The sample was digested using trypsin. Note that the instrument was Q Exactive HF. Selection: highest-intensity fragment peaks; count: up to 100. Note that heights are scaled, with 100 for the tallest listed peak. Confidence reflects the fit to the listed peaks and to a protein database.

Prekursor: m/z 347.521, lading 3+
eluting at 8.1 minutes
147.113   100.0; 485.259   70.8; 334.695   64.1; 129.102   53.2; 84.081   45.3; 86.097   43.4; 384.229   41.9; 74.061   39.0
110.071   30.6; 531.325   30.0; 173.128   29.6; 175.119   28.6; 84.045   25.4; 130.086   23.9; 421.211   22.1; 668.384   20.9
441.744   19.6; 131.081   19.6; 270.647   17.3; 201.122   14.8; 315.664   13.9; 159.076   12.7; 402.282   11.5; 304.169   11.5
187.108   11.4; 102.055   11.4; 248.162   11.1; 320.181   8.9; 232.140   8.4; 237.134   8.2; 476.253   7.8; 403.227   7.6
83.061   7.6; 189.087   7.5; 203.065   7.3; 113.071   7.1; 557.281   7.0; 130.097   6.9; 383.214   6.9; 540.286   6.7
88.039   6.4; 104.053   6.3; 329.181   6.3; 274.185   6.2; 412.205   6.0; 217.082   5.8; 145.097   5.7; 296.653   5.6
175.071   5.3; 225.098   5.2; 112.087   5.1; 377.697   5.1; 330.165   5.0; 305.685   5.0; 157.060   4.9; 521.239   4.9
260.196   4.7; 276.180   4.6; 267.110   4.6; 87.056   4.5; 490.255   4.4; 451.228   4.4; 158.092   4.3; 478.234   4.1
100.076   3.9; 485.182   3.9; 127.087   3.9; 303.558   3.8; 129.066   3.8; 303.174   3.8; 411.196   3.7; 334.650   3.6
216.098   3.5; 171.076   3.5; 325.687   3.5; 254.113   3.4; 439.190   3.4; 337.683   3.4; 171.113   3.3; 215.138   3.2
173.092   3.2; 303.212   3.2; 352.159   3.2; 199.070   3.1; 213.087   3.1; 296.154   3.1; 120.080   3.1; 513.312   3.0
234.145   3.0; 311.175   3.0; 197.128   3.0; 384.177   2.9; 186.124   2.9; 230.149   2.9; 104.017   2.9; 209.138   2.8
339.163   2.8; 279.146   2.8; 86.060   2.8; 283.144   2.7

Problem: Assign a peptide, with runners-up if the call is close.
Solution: ASDVHEVRK
Confidence: almost certain

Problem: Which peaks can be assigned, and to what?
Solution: 74.061 y1²⁺, 84.045 immonium E-H2O, 84.081 immonium K-NH3, 88.039 immonium D, 102.055 immonium E, 110.071 immonium H, 112.087 immonium R-NH3, 129.102 y1-H2O, 130.086 y1-NH3, 131.081 a2, 147.113 y1, 159.076 b2, 175.071 SD-CO internal, 203.065 SD internal, 209.138 VH-CO internal, 237.134 VH internal, 267.110 HE internal, 303.212 y2, 325.687 y5-H2O²⁺, 334.695 y5²⁺, 352.159 DVH internal, 384.229 y6²⁺, 402.282 y3, 439.190 SDVH internal, 441.744 y7²⁺, 476.253 y8-H2O²⁺, 485.259 y8²⁺, 513.312 y4-H2O, 531.325 y4, 668.384 y5